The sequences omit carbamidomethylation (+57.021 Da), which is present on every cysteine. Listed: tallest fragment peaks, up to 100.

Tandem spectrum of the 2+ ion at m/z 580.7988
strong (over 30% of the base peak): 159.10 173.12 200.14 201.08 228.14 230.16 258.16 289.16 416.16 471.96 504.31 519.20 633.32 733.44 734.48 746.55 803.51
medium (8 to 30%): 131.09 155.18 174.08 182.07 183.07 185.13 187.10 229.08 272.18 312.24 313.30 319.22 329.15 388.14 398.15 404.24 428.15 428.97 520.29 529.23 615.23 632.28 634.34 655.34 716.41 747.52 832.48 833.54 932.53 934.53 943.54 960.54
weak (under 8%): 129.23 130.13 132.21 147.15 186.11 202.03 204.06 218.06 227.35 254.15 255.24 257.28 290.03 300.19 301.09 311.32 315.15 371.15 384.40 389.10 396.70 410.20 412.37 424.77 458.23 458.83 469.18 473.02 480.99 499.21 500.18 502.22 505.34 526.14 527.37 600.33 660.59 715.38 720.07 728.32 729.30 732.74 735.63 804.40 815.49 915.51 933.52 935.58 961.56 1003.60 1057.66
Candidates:
1. TVQVTLDDNR: 0.99
PTMs: none
Molecular formula: C47H81N15O19
Calculated mass: 1159.5833 Da
Matched intensity: 24%
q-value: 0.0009
Order not shown by the fragments: T1-V2, N9-R10
Peak identities: a2 (173.12) | y6 (733.44) | y2 (289.16) | y4 (519.20) | y5 (632.28) | y2-NH3 (272.18) | b3 (329.15) | y7 (832.48) | b2-H2O (183.07) | y3 (404.24) | b4 (428.15) | y8 (960.54) | b5 (529.23) | y5-NH3 (615.23) | b3-NH3 (312.24) | y8 M+1 (961.56) | y6-H2O (715.38) | b4-H2O (410.20) | y4-NH3 (502.22)

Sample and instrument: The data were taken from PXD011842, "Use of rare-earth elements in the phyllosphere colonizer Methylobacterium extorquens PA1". Biological source: Methylorubrum extorquens PA1. The digesting enzyme was trypsin. Which instrument and fragmentation? Orbitrap Fusion and HCD. Expect fragment mass errors of up to 0.5 m/z.